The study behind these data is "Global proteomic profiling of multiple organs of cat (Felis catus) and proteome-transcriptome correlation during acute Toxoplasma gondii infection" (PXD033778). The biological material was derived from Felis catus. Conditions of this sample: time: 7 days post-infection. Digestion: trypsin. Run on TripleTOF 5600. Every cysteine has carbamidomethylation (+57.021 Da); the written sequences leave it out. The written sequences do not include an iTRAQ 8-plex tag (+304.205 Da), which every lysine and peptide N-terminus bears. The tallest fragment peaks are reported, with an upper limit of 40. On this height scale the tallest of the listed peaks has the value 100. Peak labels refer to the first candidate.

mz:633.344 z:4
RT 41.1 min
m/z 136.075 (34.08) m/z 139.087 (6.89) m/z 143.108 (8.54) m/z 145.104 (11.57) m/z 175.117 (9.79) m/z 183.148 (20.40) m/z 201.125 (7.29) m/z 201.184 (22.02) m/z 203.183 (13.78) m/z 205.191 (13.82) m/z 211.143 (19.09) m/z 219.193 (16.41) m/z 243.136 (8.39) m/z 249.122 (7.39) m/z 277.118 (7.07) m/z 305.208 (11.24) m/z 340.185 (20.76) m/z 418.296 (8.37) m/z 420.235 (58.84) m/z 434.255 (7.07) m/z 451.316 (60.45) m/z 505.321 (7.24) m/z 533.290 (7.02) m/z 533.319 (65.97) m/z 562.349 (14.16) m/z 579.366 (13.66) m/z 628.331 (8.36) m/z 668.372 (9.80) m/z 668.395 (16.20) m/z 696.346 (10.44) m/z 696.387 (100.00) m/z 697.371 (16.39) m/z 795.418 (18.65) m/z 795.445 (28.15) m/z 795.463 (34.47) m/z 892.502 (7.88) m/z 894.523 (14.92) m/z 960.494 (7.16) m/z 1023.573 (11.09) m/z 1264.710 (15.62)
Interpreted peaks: 696.387 b3; 533.319 b2; 451.316 y1; 420.235 b1; 795.463 b4; 136.075 imm(Y); 340.185 EPL internal; 183.148 PL-CO internal; 211.143 PL internal; 697.371 y10-NH3²⁺; 668.395 a3; 894.523 b5; 562.349 y2-NH3; 579.366 y2; 305.208 whole tag; 1023.573 b6; 892.502 y6; 249.122 EF-CO internal; 505.321 a2; 277.118 EF internal
Best candidate: DLYVVEPLEFEGGAQQK
Estimated confidence: near certain
Formula: C101[13C]14H180N26[15N]2O35 | Theoretical neutral mass: 2529.3576 Da | Backbone bonds with an ion: 9 of 16 | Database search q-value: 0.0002 | Measured neutral mass: 2529.347 Da | Order not fixed by the main ion series: P7-E11, G12-Q15